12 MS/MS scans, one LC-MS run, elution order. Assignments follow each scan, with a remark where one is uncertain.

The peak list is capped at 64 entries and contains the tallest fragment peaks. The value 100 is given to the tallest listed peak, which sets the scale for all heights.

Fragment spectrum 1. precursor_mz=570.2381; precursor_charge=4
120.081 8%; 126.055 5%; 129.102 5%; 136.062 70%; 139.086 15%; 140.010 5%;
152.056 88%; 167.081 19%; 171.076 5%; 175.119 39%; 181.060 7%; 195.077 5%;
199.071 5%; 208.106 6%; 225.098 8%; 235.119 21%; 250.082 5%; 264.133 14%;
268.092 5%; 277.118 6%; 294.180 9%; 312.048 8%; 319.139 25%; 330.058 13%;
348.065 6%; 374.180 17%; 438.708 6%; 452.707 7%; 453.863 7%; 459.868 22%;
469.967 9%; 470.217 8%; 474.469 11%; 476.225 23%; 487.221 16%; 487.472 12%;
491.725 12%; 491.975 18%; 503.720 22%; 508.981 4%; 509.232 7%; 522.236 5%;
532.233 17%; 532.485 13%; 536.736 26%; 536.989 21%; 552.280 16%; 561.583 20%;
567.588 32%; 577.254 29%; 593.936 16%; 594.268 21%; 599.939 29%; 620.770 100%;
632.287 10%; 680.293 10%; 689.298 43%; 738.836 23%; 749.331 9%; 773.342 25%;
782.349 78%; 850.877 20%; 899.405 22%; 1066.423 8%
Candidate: ESS(ph)PPHSVHSFSGDRDWDR (65%); ES(ph)SPPHSVHSFSGDRDWDR (35%)
Too few site-determining ions to place the modification firmly.
Identified fragments under the best match: y10++ 620.770, y13++ 782.349, y11++ 689.298, y1 175.119, y14+++ 567.588, y9++ 577.254, y15+++ 599.939, y13-H2O++ 773.342, y12++ 738.836, y3 476.225, y8++ 503.720, y11+++ 459.868, y15++ 899.405, PH internal 235.119, y14++ 850.877, y5++ 374.180, y16++++ 474.469, y16+++ 632.287, y11-H2O++ 680.293, y18-NH3++ 1066.423, HS internal 225.098, immonium F 120.081, b2-H2O 199.071

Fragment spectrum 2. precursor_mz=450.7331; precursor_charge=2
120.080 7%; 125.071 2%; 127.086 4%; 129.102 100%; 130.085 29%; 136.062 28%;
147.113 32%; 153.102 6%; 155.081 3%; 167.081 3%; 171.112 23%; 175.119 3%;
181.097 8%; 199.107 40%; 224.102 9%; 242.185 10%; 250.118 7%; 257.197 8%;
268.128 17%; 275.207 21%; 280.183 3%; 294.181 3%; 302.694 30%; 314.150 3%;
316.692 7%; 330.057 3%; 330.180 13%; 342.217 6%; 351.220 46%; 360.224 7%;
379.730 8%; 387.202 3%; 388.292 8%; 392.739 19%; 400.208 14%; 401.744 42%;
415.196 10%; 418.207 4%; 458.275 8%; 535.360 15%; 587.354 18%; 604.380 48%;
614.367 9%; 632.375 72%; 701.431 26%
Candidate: TPS(ph)FLKK (98%)
Precursor mass error: -0.1 ppm; Residues the ladder does not order: none
Identified fragments: y1-H2O 129.102, y5-H3PO4 604.380, y6-H3PO4++ 351.220, precursor-H3PO4++ 401.744, b2 199.107, y1 147.113, y5-H3PO4++ 302.694, y1-NH3 130.085, y6-H3PO4 701.431, a2 171.112, y2 275.207, b3-H3PO4 268.128, y4 535.360, y6++ 400.208, LK internal 242.185, b4-H3PO4 415.196, b2-H2O 181.097, y3 388.292, y2-H2O 257.197, immonium F 120.080

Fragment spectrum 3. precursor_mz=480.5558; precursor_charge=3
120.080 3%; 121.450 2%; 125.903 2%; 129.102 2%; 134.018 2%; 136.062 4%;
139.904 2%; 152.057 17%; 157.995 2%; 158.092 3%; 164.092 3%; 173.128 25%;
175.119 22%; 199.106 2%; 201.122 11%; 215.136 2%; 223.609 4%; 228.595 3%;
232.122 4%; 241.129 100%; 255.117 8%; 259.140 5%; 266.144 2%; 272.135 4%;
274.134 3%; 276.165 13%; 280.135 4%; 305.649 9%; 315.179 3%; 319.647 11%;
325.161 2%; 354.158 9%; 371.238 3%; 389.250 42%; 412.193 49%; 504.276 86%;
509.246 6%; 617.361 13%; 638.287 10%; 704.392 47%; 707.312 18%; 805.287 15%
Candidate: DRAS(ph)PESLDLTR (99%)
Precursor mass error: +0.2 ppm; Residues the ladder does not order: D1-R2, A3-E6
Identified fragments: y4 504.276, b4-H3PO4 412.193, y6 704.392, y3 389.250, SL-CO internal 173.128, y1 175.119, b7-H2O 805.287, y5 617.361, y2 276.165, b6-H3PO4++ 319.647, SL internal 201.122, b6-H3PO4 638.287, b5-H3PO4 509.246, y2-NH3 259.140, b2 272.135, y1-NH3 158.092, a3 315.179, y3-H2O 371.238, b3-H2O 325.161

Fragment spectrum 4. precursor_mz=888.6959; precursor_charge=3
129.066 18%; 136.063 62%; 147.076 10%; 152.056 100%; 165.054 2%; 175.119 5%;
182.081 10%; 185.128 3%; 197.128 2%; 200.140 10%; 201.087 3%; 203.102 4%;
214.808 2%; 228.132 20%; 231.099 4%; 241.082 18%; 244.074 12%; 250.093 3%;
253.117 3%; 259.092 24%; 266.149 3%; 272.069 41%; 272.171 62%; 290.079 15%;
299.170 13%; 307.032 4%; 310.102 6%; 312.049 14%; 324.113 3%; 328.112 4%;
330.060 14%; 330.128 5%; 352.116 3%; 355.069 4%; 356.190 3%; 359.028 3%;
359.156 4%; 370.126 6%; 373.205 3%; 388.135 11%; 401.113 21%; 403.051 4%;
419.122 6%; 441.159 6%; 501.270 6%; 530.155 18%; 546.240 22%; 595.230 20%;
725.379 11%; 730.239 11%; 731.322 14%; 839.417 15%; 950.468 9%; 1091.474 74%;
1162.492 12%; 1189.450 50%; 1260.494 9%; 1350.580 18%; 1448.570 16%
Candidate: EC(cam)EEEAINIQSTAPEEEHES(ph)PR (90%)
Precursor mass error: -1.3 ppm; Residues the ladder does not order: E1-C2, E4-Q10, S11-T12, P14-S20
Identified fragments: y9-H3PO4 1091.474, y2 272.171, y9 1189.450, b2-H2O 272.069, EE internal 259.092, y9-H3PO4++ 546.240, b3-H2O 401.113, IN internal 228.132, y9++ 595.230, b4-H2O 530.155, EE-H2O internal 241.082, y12-H3PO4 1350.580, y12 1448.570, b2 290.079, AIN internal 299.170, EEE internal 388.135, b6-H2O 730.239, IN-CO internal 200.140, y10 1260.494, b3 419.122, EEE-H2O internal 370.126, EEA internal 330.128, y1 175.119, EE-CO internal 231.099, NIQ internal 356.190, AI internal 185.128, EA internal 201.087

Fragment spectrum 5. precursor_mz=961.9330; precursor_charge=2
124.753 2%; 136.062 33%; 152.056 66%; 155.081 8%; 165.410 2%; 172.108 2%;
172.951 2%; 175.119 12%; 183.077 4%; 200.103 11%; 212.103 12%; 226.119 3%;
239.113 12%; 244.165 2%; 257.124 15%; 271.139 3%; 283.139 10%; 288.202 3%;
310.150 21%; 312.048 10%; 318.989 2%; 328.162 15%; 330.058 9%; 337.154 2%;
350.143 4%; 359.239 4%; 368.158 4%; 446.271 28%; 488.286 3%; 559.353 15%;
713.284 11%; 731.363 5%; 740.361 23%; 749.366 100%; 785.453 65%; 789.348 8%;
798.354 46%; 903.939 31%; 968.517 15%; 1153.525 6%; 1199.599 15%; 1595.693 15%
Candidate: QAGAPGGSSGSGGS(ph)PELSALR (98%)
Precursor mass error: -0.9 ppm; Residues the ladder does not order: Q1-A2, P5-G10, S11-S14, P15-E16
Identified fragments: y17-H3PO4++ 749.366, y7 785.453, y17++ 798.354, y4 446.271, b4-H2O 310.150, b4 328.162, y17 1595.693, y10-H3PO4 968.517, y13-H3PO4 1199.599, b3 257.124, y5 559.353, b3-H2O 239.113, y1 175.119, PGG internal 212.103, b2 200.103, GAPG internal 283.139, PG internal 155.081, y17-H2O++ 789.348, y11 1153.525, y3 359.239, b2-NH3 183.077, y2 288.202, GAP internal 226.119, a2 172.108

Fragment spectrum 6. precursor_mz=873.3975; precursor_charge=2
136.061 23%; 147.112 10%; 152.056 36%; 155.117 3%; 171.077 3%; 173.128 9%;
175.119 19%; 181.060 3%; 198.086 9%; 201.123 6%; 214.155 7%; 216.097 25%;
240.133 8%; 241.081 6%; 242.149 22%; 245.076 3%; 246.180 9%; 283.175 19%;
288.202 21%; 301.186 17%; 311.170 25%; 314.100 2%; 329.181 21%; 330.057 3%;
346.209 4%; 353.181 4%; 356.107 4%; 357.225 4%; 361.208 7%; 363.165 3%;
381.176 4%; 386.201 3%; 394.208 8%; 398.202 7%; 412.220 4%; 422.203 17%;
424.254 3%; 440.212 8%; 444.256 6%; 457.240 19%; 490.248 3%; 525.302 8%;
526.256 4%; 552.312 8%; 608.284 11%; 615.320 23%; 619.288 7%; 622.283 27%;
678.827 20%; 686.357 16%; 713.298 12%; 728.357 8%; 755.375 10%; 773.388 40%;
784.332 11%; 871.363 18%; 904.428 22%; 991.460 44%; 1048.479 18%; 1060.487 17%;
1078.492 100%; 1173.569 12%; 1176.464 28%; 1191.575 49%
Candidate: AGSLQLSSMSAGNSS(ph)LR (85%); AGSLQLSSMSAGNS(ph)SLR (15%)
Too few site-determining ions to place the modification firmly.
Precursor mass error: -0.6 ppm; Residues the ladder does not order: A1-S3, S7-M9, G12-S15
Identified fragments under the best match: y11-H3PO4 1078.492, y12-H3PO4 1191.575, y10-H3PO4 991.460, y8-H3PO4 773.388, y11 1176.464, b4-H2O 311.170, b3 216.097, y6-H3PO4 615.320, LQ internal 242.149, y9-H3PO4 904.428, b4 329.181, y2 288.202, y1 175.119, b5 457.240, y8 871.363, a4 301.186, y7-H3PO4 686.357, y6 713.298, y7 784.332, b3-H2O 198.086, SL-CO internal 173.128, b5-NH3 440.212, b6-H2O 552.312, LQ-CO internal 214.155, y4-H3PO4 444.256, SL internal 201.123, y3-H3PO4 357.225, GSLQ internal 386.201

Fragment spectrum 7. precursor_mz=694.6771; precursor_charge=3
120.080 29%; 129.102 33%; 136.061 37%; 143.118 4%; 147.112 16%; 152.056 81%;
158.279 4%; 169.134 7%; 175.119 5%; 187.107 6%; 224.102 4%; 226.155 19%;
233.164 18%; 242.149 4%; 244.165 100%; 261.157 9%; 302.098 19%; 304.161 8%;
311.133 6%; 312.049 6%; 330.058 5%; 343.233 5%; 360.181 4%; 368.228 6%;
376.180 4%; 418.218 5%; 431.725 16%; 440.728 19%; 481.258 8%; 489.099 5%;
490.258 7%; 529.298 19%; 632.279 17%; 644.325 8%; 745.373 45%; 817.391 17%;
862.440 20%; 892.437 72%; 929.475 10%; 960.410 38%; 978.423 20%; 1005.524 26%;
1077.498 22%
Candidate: KVAS(ph)PSPSGSVLFTDEGVPK (60%); KVASPS(ph)PSGSVLFTDEGVPK (35%)
Too few site-determining ions to place the modification firmly.
Identified fragments under the best match: y2 244.165, y8 892.437, y7 745.373, b10-H2O 960.410, y1-H2O 129.102, immonium F 120.080, y9 1005.524, b11 1077.498, b10 978.423, b10-H3PO4++ 440.728, y5 529.298, DEG internal 302.098, y2-H2O 226.155, LF-CO internal 233.164, b6-H2O 632.279, y1 147.112, LF internal 261.157, y6 644.325, b11-H3PO4++ 490.258, SV internal 187.107, b4-H3PO4 368.228, y3 343.233

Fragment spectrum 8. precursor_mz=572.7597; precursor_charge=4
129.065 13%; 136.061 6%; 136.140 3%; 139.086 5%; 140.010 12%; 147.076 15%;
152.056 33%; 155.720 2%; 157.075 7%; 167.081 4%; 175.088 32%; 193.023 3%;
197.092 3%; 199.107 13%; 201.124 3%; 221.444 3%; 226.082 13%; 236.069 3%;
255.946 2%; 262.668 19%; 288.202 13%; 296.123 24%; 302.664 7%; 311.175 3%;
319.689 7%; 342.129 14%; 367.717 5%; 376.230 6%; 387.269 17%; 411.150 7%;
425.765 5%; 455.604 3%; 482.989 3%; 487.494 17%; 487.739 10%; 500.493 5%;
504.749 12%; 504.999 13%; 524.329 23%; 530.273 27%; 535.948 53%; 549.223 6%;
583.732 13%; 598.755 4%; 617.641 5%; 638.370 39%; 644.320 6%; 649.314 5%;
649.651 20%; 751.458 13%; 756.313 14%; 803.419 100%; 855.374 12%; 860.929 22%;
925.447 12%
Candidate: SSS(ph)PEDPERDEEVLNHVLR (55%); SS(ph)SPEDPERDEEVLNHVLR (25%); S(ph)SSPEDPERDEEVLNHVLR (15%)
Too few site-determining ions to place the modification firmly.
Identified fragments under the best match: y13++ 803.419, y13+++ 535.948, y5 638.370, y4 524.329, y14++ 860.929, y16+++ 649.651, y4++ 262.668, y16++++ 487.494, y3 387.269, a2 147.076, PERDEE internal 756.313, PED internal 342.129, y6 751.458, y2 288.202, y15++ 925.447, y5++ 319.689, y6++ 376.230, y6-NH3++ 367.717, y7++ 425.765, y5-NH3++ 311.175

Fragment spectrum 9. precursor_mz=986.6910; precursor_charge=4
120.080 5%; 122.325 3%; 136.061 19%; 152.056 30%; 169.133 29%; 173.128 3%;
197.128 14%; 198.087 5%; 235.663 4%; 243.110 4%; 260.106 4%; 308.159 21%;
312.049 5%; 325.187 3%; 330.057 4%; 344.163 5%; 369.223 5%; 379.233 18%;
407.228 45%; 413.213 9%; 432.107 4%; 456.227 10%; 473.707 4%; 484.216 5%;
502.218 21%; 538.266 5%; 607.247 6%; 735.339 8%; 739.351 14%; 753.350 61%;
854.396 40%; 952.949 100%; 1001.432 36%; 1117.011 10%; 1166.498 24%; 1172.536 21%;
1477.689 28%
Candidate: (pyro)-QVPVMQGTGM(ox)QGASIQGGS(ph)QPGGFSPGQNQVTPQDHEK (50%); (pyro)-QVPVM(ox)QGTGMQGASIQGGSQPGGFS(ph)PGQNQVTPQDHEK (10%)
Too few site-determining ions to place the modification firmly.
Identified fragments under the best match: y18-H2O++ 952.949, y6 753.350, b4 407.228, y7 854.396, VP-CO internal 169.133, y13 1477.689, y22++ 1166.498, b3 308.159, a4 379.233, VP internal 197.128, y13++ 739.351, PVMQ internal 456.227, y3 413.213, y6-H2O 735.339, PQDHE internal 607.247, immonium F 120.080, b5 538.266, QN internal 243.110, MQ internal 260.106

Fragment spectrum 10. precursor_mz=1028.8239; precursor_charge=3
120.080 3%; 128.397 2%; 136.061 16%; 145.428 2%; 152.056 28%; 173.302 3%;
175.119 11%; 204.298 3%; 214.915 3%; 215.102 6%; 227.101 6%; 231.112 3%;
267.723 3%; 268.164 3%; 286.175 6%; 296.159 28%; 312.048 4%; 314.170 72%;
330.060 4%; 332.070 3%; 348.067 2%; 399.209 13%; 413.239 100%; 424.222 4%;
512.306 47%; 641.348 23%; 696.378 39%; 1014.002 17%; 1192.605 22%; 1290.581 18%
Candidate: (ac)-ATVVVEATEPEPSGSIANPAASTS(ph)PSLSHR (65%); (ac)-ATVVVEATEPEPSGSIANPAAS(ph)TSPSLSHR (20%); (ac)-ATVVVEATEPEPSGSIANPAAST(ph)SPSLSHR (5%)
Too few site-determining ions to place the modification firmly.
Identified fragments under the best match: b4 413.239, b3 314.170, b5 512.306, y6 696.378, b3-H2O 296.159, b6 641.348, y12-H3PO4 1192.605, y12 1290.581, y3 399.209, y1 175.119, b2 215.102, EP internal 227.101, a3 286.175

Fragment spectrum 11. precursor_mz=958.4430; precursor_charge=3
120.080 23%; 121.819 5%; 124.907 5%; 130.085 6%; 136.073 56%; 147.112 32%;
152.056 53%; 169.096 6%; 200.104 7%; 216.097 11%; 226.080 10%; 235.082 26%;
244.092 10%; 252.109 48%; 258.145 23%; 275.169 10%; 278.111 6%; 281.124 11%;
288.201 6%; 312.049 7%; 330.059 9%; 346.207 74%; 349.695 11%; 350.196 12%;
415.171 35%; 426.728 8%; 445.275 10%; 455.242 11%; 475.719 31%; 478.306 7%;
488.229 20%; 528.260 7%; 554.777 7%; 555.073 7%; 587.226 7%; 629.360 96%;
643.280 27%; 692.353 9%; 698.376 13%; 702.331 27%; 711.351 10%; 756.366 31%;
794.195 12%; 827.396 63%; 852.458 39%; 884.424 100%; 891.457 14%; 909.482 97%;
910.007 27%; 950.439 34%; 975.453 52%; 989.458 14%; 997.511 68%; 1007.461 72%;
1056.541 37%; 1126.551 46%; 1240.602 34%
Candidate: NHYLDLAGIENYTSQFGPGS(ph)PSVAQK (99%)
Precursor mass error: +0.1 ppm; Residues the ladder does not order: N1-H2, T13-F16, P18-S20, P21-S22
Identified fragments: b8 884.424, y10-H3PO4 909.482, y6 629.360, y3 346.207, y10 1007.461, b9 997.511, b7 827.396, immonium Y 136.073, b2 252.109, b10 1126.551, y9-H3PO4 852.458, y11-H3PO4 1056.541, b3 415.171, b11 1240.602, y9 950.439, y1 147.112, y9++ 475.719, b6 756.366, b12++ 702.331, b5 643.280, b2-NH3 235.082, y2-NH3 258.145, immonium F 120.080, y7-H3PO4 698.376, SQ internal 216.097, y10-H3PO4++ 455.242, y7-H3PO4++ 349.695, y4 445.275, EN internal 244.092, y2 275.169, EN-H2O internal 226.080, y9-H3PO4++ 426.728, b4 528.260, b10-H2O++ 554.777, AQ internal 200.104, y1-NH3 130.085, NY internal 278.111

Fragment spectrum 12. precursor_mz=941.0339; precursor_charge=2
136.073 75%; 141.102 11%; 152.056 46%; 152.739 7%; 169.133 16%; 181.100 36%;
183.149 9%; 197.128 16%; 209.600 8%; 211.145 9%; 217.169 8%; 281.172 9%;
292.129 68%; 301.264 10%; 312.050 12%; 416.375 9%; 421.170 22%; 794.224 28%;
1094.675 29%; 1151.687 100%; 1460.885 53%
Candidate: unassigned

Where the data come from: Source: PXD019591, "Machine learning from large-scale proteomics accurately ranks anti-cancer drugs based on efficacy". The sample was obtained from Homo sapiens. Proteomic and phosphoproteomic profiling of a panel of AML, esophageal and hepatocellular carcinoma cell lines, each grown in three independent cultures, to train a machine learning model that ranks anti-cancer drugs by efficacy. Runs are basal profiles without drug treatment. Sample details: material: cancer cell line. The digestion used trypsin. Which instrument? Q Exactive Plus.